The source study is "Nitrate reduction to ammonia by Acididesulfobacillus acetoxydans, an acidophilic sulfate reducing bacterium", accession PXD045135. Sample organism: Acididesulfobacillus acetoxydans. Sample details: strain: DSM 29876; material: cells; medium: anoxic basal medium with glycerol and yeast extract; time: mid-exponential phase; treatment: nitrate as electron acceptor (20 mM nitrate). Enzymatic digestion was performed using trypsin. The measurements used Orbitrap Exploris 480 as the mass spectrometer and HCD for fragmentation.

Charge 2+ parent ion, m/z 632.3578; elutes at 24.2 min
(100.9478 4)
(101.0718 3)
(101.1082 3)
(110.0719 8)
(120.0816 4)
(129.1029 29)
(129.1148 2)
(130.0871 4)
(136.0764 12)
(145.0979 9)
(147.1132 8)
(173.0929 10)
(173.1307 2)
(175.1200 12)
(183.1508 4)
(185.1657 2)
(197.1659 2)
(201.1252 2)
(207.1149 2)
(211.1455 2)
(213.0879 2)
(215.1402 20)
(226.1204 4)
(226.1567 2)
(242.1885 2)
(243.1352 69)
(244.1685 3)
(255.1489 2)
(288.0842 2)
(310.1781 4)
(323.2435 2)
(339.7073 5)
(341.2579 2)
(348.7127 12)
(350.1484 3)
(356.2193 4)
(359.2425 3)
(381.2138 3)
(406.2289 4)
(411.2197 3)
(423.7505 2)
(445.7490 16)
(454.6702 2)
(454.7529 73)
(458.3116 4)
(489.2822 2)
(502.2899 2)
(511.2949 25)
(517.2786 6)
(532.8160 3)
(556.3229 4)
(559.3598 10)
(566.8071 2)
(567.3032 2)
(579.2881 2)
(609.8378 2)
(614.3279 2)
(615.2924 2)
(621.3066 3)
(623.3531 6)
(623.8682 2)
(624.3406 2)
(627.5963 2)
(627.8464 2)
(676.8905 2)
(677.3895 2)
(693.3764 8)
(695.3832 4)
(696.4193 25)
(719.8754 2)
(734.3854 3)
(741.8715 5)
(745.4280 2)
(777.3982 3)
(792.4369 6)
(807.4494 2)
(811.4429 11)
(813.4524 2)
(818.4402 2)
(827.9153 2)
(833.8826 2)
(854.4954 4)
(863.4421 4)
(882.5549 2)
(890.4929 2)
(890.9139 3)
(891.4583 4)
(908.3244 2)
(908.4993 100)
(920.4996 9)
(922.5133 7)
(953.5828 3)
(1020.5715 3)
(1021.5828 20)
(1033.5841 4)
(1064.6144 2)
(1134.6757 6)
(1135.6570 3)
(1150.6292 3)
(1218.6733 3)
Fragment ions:
immonium H	110.0719
immonium R	129.1148
TV-CO internal	173.1307
y1	175.1200
IP-CO internal	183.1508
TV internal	201.1252
IP internal	211.1455
PD internal	213.0879
a2	215.1402
b2	243.1352
y6-H2O²⁺	339.7073
y6²⁺	348.7127
PDH internal	350.1484
b3	356.2193
y3	359.2425
y7²⁺	406.2289
y8-H2O²⁺	445.7490
y8²⁺	454.7529
y4	458.3116
y9-H2O²⁺	502.2899
y9²⁺	511.2949
y5	559.3598
y10-H2O²⁺	566.8071
y10-NH3²⁺	567.3032
PDHTVA internal	621.3066
parent-H2O²⁺	623.3531
y6	696.4193
y7	811.4429
y8-H2O	890.4929
y8	908.4993
y9	1021.5828
y10	1150.6292
Best hit: LEIPDHTVAIR - 0.99
Modified residues: none; Monoisotopic mass: 1262.6983 Da; Error: +2.2 ppm; Explained intensity: 64%; Backbone bonds with an ion: 9 of 10; Source protein: Acetate kinase (ackA, A0A8S0Y446); Residues: 55-65